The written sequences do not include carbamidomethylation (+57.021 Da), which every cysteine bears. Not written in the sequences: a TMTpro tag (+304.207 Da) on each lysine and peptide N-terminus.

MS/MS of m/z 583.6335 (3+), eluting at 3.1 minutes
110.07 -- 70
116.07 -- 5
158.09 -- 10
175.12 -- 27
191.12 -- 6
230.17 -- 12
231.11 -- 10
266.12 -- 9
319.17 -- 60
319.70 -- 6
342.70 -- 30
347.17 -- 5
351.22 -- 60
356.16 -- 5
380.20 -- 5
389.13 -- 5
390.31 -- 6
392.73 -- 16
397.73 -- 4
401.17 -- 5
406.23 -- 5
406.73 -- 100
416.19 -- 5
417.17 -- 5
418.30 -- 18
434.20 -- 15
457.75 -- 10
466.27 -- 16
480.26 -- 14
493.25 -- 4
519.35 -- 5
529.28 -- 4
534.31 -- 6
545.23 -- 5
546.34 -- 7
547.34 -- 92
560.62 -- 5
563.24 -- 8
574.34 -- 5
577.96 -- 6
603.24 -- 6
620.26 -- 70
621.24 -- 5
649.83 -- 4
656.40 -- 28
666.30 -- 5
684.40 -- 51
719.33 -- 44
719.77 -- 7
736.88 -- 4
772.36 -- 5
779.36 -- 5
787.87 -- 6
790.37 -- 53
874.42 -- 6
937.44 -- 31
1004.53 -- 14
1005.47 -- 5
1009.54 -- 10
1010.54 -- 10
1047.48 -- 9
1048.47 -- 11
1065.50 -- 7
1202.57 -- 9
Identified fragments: imm. H (110.07) | y1-17 (158.09) | y1 (175.12) | HQ internal (266.12) | y3 (319.17) | b3^2 (342.70) | QFA internal (347.17) | GEDS internal (389.13) | a1 (390.31) | VGED internal (401.17) | b4^2 (406.73) | y4-18 (416.19) | y4-17 (417.17) | b1 (418.30) | y4 (434.20) | b5^2 (480.26) | a2 (519.35) | y5-18 (545.23) | b2 (547.34) | y5 (563.24) | prec-17^3 (577.96) | y6-17 (603.24) | y6 (620.26) | b9-17^2 (649.83) | a3 (656.40) | y12^2 (666.30) | b3 (684.40) | y7 (719.33) | y8-18 (772.36) | y8 (790.37) | y9 (937.44) | y10-18 (1047.48) | y10-17 (1048.47) | y10 (1065.50)
Peptide call: LEHQFAVGEDSGR
Conf.: 99%
Modified residues: only the fixed ones; Molecular formula: C69[13C]7H118N20[15N]2O25; Theoretical neutral mass: 1747.8814 Da; Intensity explained: 75%; Bond coverage: 11 of 12; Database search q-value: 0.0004; Organism: Homo sapiens; Observed mass: 1747.879 Da; Stretches of unproven order: S11-G12

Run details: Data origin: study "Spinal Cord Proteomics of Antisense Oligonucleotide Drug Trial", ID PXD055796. Material from Homo sapiens was analysed. Proteins were subjected to digestion with trypsin. Peptides were fragmented with HCD and the spectra were recorded on Orbitrap Astral.